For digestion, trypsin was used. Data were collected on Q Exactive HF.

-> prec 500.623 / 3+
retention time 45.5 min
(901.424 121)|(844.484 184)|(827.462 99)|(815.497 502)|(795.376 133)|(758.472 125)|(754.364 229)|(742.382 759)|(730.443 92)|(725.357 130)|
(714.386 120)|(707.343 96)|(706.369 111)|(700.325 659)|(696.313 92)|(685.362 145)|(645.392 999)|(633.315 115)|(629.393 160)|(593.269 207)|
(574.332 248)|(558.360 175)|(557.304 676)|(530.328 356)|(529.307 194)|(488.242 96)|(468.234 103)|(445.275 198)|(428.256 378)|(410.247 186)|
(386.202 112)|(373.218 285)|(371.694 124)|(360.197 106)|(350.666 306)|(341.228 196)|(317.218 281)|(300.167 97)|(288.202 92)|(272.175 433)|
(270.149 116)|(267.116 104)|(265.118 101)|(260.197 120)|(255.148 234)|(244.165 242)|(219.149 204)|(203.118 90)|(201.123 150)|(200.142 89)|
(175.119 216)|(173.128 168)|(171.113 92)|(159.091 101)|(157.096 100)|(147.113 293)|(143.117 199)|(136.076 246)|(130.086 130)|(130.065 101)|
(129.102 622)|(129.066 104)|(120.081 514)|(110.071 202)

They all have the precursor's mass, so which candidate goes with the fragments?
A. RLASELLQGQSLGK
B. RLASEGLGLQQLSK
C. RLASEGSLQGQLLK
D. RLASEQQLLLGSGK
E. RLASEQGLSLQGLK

E
Matched b and y ions per candidate: 5 for A, 4 for B, 6 for C, 6 for D and 14 for E.

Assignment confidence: 99%
Peak annotations: 147.113 y1 | 260.197 y2 | 317.218 y3 | 445.275 y4 | 558.360 y5 | 645.392 y6 | 758.472 y7 | 815.497 y8 | 341.228 b3 | 428.256 b4 | 557.304 b5 | 685.362 b6 | 742.382 b7 | 371.694 b7++ | 129.102 y1-H2O | 130.086 y1-NH3 | 410.247 b4-H2O | 270.149 b5-H2O++ | 725.357 b7-NH3 | 529.307 a5 | 714.386 a7 | 386.202 int QGLS
Likely also present: GVNTVLLER/2 at m/z 500.79, with 157.096 b2 | 175.119 y1 | 530.328 y4 | 629.393 y5 | 730.443 y6 | 844.484 y7